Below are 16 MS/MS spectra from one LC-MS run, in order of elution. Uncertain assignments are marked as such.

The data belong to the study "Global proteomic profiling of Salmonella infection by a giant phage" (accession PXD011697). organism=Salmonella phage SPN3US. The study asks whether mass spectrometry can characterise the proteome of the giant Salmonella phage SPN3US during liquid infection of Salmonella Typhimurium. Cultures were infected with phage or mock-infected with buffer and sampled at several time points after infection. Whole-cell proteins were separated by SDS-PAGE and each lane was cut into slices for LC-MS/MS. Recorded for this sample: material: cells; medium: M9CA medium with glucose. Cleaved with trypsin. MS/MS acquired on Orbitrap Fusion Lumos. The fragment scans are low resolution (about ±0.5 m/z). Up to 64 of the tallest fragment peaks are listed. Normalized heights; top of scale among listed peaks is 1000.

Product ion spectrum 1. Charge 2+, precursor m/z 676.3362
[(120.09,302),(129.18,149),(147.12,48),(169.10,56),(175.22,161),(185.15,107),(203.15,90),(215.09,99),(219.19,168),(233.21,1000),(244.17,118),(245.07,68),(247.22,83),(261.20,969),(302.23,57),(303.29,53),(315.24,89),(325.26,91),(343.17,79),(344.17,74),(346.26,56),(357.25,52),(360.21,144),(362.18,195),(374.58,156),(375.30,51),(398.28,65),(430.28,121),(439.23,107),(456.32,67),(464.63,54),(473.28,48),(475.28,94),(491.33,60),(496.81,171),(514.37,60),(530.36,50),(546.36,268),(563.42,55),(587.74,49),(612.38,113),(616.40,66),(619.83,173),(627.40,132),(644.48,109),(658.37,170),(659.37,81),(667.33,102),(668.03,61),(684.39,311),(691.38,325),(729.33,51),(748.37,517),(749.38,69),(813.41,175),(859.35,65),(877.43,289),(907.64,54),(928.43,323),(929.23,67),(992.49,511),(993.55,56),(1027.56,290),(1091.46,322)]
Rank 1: IFVDEGPSM[+15.9949]K[+57.0215]R
Reliability: leaning
Other candidates: none
Annotation:
120.09,Imm-F
175.22,y1+
233.21,a2+
244.17,b2-NH3+
261.20,b2+
346.26,y5++
360.21,y2+ or b3+
430.28,y7-H2O++
439.23,y7++
475.28,b4+
496.81,y8++
546.36,y9++
619.83,y10++
667.33,precursor-H2O++
691.38,y5+
748.37,y6+
749.38,y6+ isotope
859.35,y7-H2O+
877.43,y7+
992.49,y8+
993.55,y8+ isotope
1091.46,y9+

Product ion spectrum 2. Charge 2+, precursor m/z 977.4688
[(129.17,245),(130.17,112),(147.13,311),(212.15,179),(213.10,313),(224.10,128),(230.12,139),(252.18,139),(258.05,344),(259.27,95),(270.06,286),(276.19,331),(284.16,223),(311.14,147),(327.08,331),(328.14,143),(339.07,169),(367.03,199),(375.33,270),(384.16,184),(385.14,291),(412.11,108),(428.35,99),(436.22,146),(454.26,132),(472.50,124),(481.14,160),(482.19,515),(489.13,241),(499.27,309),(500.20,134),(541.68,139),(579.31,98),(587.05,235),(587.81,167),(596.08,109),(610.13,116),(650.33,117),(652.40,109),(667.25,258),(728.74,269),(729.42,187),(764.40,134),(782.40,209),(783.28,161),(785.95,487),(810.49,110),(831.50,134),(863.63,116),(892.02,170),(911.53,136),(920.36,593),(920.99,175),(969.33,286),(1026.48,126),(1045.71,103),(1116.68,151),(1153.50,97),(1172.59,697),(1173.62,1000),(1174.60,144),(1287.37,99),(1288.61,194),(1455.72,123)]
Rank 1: DGPDNPAN[+0.9840]GPRPLYNVEK
Reliability: fairly confident
Other candidates: none
Annotation:
129.17,y1-H2O+
147.13,y1+
252.18,b3-H2O+
258.05,y2-H2O+
270.06,b3+
276.19,y2+
367.03,b4-H2O+
375.33,y3+
385.14,b4+
481.14,b5-H2O+
482.19,b5-NH3+
489.13,y4+
499.27,b5+
500.20,b5+ isotope
579.31,b6-NH3+
587.05,y10++
596.08,b6+
650.33,b7-NH3+
652.40,y5+
667.25,b7+
728.74,y13++
764.40,b8-H2O+
782.40,b8+
920.36,y17++
1172.59,y10+
1455.72,y13+

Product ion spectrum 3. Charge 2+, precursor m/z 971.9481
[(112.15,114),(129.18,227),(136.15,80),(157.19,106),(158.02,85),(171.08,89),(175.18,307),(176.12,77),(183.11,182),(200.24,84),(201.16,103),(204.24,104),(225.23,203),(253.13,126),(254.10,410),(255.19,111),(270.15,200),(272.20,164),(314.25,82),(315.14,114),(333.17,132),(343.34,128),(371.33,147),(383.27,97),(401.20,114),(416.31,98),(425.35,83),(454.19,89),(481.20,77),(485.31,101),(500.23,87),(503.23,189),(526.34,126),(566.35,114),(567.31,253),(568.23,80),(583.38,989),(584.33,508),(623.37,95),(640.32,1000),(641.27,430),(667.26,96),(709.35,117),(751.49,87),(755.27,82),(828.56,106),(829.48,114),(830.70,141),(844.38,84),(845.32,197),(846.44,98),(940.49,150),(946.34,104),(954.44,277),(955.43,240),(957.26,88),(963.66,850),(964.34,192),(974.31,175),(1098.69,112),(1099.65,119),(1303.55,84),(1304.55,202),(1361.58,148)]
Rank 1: RLPTDFNEGASN[+0.9840]NTYSR
Reliability: tentative
Other candidates: RLPTDFN[+0.9840]EGASNNTYSR (doubtful)
The peaks do not settle the modification site.
Annotation (first sequence):
129.18,a1+
136.15,Imm-Y
157.19,y1-H2O+
175.18,y1+
253.13,b2-NH3+
270.15,b2+
425.35,y3+
526.34,y4+
566.35,b5-NH3+
583.38,b5+
584.33,b5+ isotope
623.37,y5-NH3+
640.32,y5+
641.27,y5+ isotope
755.27,y6+
844.38,b7+
1099.65,y10+
1303.55,b12+

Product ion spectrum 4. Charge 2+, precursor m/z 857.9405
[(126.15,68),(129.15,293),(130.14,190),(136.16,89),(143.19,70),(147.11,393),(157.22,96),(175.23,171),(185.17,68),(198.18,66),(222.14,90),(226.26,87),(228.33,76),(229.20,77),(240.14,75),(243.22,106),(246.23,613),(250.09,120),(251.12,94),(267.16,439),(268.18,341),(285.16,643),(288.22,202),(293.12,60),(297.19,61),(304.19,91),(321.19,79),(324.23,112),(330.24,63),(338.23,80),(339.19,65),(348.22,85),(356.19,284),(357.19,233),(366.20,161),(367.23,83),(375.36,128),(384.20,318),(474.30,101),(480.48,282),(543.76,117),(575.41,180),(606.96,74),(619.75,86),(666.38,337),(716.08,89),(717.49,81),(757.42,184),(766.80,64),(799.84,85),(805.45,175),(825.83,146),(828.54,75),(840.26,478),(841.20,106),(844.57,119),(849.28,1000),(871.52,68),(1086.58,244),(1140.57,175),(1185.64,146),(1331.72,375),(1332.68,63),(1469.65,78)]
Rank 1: [+42.0106]-QNVPSFRPGDTVEVK
Reliability: leaning
Other candidates: none
Annotation:
129.15,y1-H2O+
143.19,a1+
147.11,y1+
228.33,y2-H2O+
229.20,y2-NH3+
246.23,y2+
267.16,b2-H2O+
285.16,b2+
356.19,a3+
366.20,b3-H2O+
375.36,y3+
384.20,b3+
474.30,y4+
575.41,y5+
666.38,y12++
716.08,y13++
844.57,y8+
849.28,precursor-H2O++
871.52,b7+
1140.57,b10+
1331.72,y12+
1332.68,y12+ isotope
1469.65,b13+

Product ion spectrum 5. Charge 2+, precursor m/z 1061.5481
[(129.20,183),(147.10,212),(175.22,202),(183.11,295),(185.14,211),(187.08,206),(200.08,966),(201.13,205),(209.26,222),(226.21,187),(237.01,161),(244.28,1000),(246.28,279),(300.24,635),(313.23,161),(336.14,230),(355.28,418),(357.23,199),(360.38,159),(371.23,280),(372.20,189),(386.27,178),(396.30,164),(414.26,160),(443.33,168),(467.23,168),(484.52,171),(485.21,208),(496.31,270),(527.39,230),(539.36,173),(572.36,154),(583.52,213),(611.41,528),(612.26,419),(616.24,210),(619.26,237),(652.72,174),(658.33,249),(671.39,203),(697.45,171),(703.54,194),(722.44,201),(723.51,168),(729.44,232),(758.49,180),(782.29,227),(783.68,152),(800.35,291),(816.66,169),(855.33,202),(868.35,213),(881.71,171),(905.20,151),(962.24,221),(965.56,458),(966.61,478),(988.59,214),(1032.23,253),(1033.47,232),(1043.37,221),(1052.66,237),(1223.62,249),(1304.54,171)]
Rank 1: GEILGGMAAVEQ[+0.9840]PEKPAAQPK
Reliability: fairly confident
Other candidates: none
Annotation:
129.20,y1-H2O+
147.10,y1+
187.08,b2+
226.21,y2-H2O+
244.28,y2+
300.24,b3+
355.28,y3-NH3+
443.33,y4+
496.31,y5-H2O+
527.39,b6+
611.41,y6+
658.33,b7+
697.45,y13++
722.44,y7-NH3+
729.44,b8+
800.35,b9+
965.56,y9+
988.59,b20++
1052.66,precursor-H2O++
1223.62,y11+

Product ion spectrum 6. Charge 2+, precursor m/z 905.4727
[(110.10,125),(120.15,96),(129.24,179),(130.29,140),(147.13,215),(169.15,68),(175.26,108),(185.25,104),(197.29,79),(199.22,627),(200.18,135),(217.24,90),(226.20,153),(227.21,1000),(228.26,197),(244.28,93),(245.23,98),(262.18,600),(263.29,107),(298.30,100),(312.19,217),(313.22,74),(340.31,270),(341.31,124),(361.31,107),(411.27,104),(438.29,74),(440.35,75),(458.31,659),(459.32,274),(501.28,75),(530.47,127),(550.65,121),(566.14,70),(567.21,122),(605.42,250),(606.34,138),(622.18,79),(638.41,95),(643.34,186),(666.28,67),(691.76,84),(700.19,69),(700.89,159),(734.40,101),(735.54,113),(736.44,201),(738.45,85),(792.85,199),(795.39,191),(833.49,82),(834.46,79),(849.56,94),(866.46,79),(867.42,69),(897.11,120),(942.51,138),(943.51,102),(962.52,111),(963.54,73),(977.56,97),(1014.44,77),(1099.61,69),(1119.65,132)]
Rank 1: LLLAN[+0.9840]GQHEVEFPVDK
Reliability: tentative
Other candidates: LLLANGQ[+0.9840]HEVEFPVDK (tentative)
The peaks do not settle the modification site.
Annotation (first sequence):
110.10,Imm-H
120.15,Imm-F
147.13,y1+
199.22,a2+
227.21,b2+
245.23,y2-NH3+
262.18,y2+
340.31,b3+
361.31,y3+
411.27,b4+
440.35,y4-H2O+
458.31,y4+
459.32,y4+ isotope
605.42,y5+
734.40,y6+
833.49,y7+
962.52,y8+
963.54,y8+ isotope
977.56,b9+
1099.61,y9+

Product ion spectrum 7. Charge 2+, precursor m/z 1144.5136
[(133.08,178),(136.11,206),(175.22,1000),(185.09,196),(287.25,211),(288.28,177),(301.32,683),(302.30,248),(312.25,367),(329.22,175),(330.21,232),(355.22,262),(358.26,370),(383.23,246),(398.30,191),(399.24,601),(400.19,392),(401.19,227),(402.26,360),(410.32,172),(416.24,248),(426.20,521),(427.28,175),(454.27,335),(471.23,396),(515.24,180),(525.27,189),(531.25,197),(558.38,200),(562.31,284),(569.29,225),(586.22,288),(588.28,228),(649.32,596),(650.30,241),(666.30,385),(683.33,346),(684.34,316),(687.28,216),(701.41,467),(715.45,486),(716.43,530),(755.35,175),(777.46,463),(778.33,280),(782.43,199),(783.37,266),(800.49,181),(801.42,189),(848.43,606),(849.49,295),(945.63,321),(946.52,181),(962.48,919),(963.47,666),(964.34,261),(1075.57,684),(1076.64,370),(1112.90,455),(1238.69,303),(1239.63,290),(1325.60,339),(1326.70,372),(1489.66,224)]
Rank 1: LGDNAN[+0.9840]DVYSYLNAQSYSHR
Reliability: leaning
Other candidates: LGDN[+0.9840]ANDVYSYLNAQSYSHR (doubtful)
The peaks do not settle the modification site.
Annotation (first sequence):
136.11,Imm-Y
175.22,y1+
312.25,y2+
383.23,b4-NH3+
399.24,y3+
454.27,b5-NH3+
471.23,b5+
558.38,a6+
562.31,y4+
569.29,b6-NH3+
586.22,b6+
649.32,y5+
650.30,y5+ isotope
683.33,b7-H2O+
701.41,b7+
777.46,y6+
778.33,y6+ isotope
782.43,b8-H2O+
783.37,b8-NH3+
800.49,b8+
848.43,y7+
849.49,y7+ isotope
962.48,y8+
1075.57,y9+
1076.64,y9+ isotope
1238.69,y10+
1239.63,y10+ isotope
1325.60,y11+
1326.70,b12+

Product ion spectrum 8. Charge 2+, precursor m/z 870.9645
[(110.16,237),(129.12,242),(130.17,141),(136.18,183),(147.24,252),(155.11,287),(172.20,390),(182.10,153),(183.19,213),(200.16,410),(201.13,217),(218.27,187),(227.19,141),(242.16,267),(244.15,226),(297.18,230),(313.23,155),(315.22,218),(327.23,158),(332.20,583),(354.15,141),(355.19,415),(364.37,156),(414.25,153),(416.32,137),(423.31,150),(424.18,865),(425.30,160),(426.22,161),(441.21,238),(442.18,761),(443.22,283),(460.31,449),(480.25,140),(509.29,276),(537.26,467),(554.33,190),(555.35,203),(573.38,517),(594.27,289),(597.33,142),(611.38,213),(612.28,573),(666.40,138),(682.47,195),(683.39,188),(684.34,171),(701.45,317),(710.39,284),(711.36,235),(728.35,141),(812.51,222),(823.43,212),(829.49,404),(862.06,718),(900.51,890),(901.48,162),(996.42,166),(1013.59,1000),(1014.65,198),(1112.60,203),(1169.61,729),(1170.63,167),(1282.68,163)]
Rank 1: QAN[+0.9840]GSLGVLAQQLQNAK
Reliability: fairly confident
Other candidates: none
Annotation:
129.12,y1-H2O+
147.24,y1+
172.20,a2+
182.10,b2-H2O+
183.19,b2-NH3+
200.16,b2+
218.27,y2+
297.18,b3-H2O+
315.22,b3+ or y3-NH3+
332.20,y3+
354.15,b4-H2O+
355.19,b4-NH3+
441.21,b5-H2O+
442.18,b5-NH3+ or y4-H2O+
460.31,y4+
554.33,b6-H2O+
555.35,y5-H2O+ or b6-NH3+
573.38,y5+
611.38,b7-H2O+
612.28,b7-NH3+
701.45,y6+
710.39,b8-H2O+
728.35,b8+
812.51,y7-NH3+
823.43,b9-H2O+
829.49,y7+
862.06,precursor-H2O++
900.51,y8+
901.48,y8+ isotope
1013.59,y9+
1014.65,y9+ isotope
1112.60,y10+
1169.61,y11+
1170.63,y11+ isotope
1282.68,y12+

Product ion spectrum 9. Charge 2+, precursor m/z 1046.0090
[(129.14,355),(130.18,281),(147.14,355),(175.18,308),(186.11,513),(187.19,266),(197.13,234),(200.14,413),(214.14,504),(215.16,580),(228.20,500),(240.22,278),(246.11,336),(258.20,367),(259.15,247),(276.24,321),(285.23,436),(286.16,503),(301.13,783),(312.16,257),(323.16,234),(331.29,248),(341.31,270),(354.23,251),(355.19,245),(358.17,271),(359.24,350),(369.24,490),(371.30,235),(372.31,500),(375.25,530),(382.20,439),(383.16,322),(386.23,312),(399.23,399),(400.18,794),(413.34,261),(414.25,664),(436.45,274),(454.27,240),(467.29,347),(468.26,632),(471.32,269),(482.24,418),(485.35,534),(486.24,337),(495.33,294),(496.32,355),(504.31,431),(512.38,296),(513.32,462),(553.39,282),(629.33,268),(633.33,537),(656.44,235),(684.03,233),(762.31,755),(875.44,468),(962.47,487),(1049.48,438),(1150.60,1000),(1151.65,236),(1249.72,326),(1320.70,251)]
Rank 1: VNAN[+0.9840]IGNSAVTSSIEEEVEK
Reliability: tentative
Other candidates: VN[+0.9840]ANIGNSAVTSSIEEEVEK (doubtful); VNANIGN[+0.9840]SAVTSSIEEEVEK (doubtful)
The peaks do not settle the modification site.
Annotation (first sequence):
129.14,y1-H2O+
147.14,y1+
186.11,a2+
197.13,b2-NH3+
214.14,b2+
276.24,y2+
285.23,b3+
358.17,y3-NH3+
375.25,y3+
382.20,b4-H2O+
400.18,b4+
495.33,b5-H2O+
504.31,y4+
513.32,b5+
553.39,b6-NH3+
633.33,y5+
656.44,a7+
762.31,y6+
875.44,y7+
962.47,y8+
1049.48,y9+
1150.60,y10+
1151.65,y10+ isotope
1249.72,y11+
1320.70,y12+

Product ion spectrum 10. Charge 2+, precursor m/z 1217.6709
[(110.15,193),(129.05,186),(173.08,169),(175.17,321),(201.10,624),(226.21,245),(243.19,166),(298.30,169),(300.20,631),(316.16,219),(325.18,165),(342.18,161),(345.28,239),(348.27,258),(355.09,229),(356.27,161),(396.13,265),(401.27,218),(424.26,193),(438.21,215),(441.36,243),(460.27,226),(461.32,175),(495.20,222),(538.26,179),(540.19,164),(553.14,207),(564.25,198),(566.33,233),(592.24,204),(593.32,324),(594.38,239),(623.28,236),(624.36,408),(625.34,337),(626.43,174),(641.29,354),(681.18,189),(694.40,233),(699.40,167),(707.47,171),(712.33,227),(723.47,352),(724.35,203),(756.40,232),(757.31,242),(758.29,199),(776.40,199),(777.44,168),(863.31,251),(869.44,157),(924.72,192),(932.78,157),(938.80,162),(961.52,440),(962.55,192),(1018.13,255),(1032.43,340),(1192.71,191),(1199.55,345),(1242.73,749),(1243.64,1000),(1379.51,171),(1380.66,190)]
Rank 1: TVVVGNAAQTLHPIAGQGFNLGLR isolated at M+1
Reliability: confident
Other candidates: none
Annotation:
110.15,Imm-H
173.08,a2+
175.17,y1+
201.10,b2+
300.20,b3+
345.28,y3+
438.21,b5-H2O+
441.36,y4-NH3+
623.28,b7-H2O+
624.36,b7-NH3+
641.29,b7+
694.40,b8-H2O+
712.33,b8+
776.40,y7+
932.78,y18++
961.52,y9+
962.55,y9+ isotope
1018.13,y20++
1032.43,y10+
1242.73,y12+

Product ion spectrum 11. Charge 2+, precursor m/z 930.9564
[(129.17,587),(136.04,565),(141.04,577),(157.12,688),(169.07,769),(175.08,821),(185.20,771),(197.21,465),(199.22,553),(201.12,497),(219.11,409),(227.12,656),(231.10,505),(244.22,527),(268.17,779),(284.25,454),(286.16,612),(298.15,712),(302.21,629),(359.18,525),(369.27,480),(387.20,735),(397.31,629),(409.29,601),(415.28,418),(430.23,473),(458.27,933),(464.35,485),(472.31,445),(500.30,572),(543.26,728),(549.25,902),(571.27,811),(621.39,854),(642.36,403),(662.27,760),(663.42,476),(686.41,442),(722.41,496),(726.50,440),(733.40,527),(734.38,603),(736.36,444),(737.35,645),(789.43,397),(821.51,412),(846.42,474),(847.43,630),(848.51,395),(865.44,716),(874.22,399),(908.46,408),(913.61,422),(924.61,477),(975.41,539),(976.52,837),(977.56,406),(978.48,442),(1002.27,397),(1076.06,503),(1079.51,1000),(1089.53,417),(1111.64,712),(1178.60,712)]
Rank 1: ALTEAN[+0.9840]GDIELAIENMR
Reliability: leaning
Other candidates: none
Annotation:
157.12,a2+ or y1-H2O+
175.08,y1+
185.20,b2+
268.17,b3-H2O+
286.16,b3+
415.28,b4+
549.25,y4+
662.27,y5+
733.40,y6+
846.42,y7+
975.41,y8+

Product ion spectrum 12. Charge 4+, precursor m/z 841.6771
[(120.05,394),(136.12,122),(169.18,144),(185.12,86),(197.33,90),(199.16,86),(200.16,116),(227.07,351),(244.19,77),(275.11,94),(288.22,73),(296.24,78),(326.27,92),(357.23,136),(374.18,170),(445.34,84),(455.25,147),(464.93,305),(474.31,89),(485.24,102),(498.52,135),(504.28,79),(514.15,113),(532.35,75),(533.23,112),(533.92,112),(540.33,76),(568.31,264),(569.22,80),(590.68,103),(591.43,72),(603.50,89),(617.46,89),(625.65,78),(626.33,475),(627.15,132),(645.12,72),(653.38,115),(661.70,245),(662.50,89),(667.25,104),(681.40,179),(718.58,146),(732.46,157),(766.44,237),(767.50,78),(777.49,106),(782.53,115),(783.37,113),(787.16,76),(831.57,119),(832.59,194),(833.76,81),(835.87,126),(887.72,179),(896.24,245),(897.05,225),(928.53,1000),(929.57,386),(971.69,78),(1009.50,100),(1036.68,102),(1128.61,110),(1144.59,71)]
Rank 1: HHQTYVNN[+0.9840]ANAALENLPEFASLPVEELITK
Reliability: tentative
Other candidates: HHQTYVN[+0.9840]NANAALENLPEFASLPVEELITK (doubtful); HHQTYVNNAN[+0.9840]AALENLPEFASLPVEELITK (doubtful)
The peaks do not settle the modification site.
Annotation (first sequence):
120.05,Imm-F
136.12,Imm-Y
275.11,b2+
464.93,y8++
474.31,y4+
498.52,b8++
504.28,b4+
533.92,b9++
603.50,y5+
626.33,b11++
667.25,b5+
718.58,b13++
732.46,y6+
766.44,b6+
767.50,b6+ isotope
787.16,y14++
831.57,y7+
928.53,y8+
929.57,y8+ isotope
1009.50,b18++
1128.61,y10+

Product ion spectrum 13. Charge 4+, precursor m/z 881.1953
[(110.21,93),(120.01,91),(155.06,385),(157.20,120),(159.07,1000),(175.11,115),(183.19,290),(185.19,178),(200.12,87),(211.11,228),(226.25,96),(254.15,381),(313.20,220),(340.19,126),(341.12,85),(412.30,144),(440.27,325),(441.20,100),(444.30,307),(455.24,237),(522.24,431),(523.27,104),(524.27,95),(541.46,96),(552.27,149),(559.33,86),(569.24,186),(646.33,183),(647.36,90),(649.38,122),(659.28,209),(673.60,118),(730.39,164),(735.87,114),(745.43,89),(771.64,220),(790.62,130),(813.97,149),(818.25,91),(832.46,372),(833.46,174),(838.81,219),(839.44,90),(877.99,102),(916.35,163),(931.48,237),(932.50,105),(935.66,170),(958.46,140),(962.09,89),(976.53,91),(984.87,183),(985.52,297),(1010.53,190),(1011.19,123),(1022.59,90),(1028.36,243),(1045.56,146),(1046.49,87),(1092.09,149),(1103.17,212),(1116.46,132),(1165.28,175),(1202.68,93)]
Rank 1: [+26.0157]-AGVWPLEDNPLVNAPHIQSELVAEWAHPYSR
Reliability: fairly confident
Other candidates: none
Annotation:
155.06,b2+
159.07,Imm-W
175.11,y1+
254.15,b3+
440.27,b4+
441.20,b4+ isotope
522.24,y4+
523.27,y4+ isotope
659.28,y5+
730.39,y6+
916.35,y7+
958.46,y25+++
962.09,y16++
1010.53,y17++
1028.36,y27+++ or y8-NH3+
1045.56,y8+
1046.49,y8+ isotope
1103.17,y19++
1116.46,y9+

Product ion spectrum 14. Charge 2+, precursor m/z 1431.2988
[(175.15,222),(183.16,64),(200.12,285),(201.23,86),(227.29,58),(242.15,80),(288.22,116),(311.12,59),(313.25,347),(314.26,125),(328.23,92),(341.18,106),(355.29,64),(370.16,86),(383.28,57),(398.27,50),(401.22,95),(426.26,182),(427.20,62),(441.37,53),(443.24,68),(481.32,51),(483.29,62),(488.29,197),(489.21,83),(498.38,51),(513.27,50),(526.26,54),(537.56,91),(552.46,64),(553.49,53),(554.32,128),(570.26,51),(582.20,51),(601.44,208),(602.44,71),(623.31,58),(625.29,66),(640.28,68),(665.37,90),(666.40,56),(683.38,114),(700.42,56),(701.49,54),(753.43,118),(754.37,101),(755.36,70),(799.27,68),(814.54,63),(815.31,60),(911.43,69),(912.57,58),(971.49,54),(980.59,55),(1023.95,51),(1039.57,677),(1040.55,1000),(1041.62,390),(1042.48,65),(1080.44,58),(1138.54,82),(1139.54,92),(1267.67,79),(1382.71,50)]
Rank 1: AQILQQAGTSVLAQANQVPQ[+0.9840]NVLSLLR
Reliability: doubtful
Other candidates: AQILQQ[+0.9840]AGTSVLAQANQVPQNVLSLLR (doubtful); AQILQQAGTSVLAQANQVPQN[+0.9840]VLSLLR (doubtful); AQILQQAGTSVLAQANQ[+0.9840]VPQNVLSLLR (doubtful)
The peaks do not settle the modification site.
Annotation (first sequence):
175.15,y1+
183.16,b2-NH3+
200.12,b2+
288.22,y2+
313.25,b3+
383.28,y3-H2O+
398.27,a4+
401.22,y3+
426.26,b4+
427.20,b4+ isotope
488.29,y4+
489.21,y4+ isotope
526.26,a5+
554.32,b5+
601.44,y5+
602.44,y5+ isotope
665.37,b6-NH3+
683.38,y6-NH3+
700.42,y6+
753.43,b7+
814.54,y7+
911.43,b9+
980.59,b10-H2O+
1040.55,y9+
1041.62,y9+ isotope
1080.44,b11-NH3+
1139.54,y10+
1267.67,y11+

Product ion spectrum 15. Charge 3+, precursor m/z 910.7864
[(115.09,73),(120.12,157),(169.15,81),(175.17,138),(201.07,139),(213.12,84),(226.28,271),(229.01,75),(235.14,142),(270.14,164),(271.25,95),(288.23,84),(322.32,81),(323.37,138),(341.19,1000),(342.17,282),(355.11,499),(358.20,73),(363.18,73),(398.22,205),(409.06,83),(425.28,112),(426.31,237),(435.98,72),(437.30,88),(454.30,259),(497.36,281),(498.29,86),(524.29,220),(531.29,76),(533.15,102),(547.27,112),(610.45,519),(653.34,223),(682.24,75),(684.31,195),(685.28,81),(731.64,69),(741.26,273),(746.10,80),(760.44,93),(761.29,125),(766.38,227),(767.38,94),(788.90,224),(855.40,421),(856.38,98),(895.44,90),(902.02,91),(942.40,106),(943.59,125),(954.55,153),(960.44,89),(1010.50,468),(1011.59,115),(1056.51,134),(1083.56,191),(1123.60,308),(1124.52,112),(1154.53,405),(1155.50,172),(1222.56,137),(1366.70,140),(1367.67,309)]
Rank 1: [+26.0157]-AHYVLMNVEAPQEVIDELETTFR
Reliability: fairly confident
Other candidates: none
Annotation:
120.12,Imm-F
175.17,y1+
235.14,b2+
322.32,y2+
398.22,b3+
497.36,b4+
498.29,b4+ isotope
524.29,y4+
610.45,b5+
653.34,y5+
731.64,y12-H2O++
741.26,b6+
746.10,b13-H2O++
766.38,y6+
767.38,y6+ isotope
788.90,y13++
855.40,b7+
856.38,b7+ isotope
895.44,y7+
954.55,b8+
1010.50,y8+
1011.59,y8+ isotope
1083.56,b9+
1123.60,y9+
1124.52,y9+ isotope
1154.53,b10+ or b20++
1222.56,y10+

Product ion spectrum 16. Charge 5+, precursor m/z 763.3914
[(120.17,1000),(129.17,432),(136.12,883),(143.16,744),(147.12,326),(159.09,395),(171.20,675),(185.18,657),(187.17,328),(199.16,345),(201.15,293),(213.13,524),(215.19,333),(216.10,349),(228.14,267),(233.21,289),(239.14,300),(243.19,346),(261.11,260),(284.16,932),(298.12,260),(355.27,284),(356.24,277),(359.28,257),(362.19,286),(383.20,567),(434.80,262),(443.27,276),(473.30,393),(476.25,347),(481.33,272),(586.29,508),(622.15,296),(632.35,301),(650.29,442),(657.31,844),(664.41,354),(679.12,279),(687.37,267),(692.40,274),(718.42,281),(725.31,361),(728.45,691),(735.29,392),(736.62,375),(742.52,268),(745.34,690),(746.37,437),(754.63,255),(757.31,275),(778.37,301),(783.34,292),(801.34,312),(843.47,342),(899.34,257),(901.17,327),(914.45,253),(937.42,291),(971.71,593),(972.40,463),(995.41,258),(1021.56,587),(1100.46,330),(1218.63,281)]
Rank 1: AVIVLDENDNVIFSQLVDEITHEPDYDAALNVLK isolated at M+1
Reliability: fairly confident
Other candidates: none
Annotation:
120.17,Imm-F
136.12,Imm-Y
143.16,a2+
147.12,y1+
171.20,b2+
284.16,b3+
355.27,a4+
359.28,y3+
383.20,b4+
473.30,y4+
586.29,y5+
657.31,y6+
728.45,y7+
843.47,y8+
914.45,y16++
972.40,y17++
1021.56,y18++
1218.63,y11+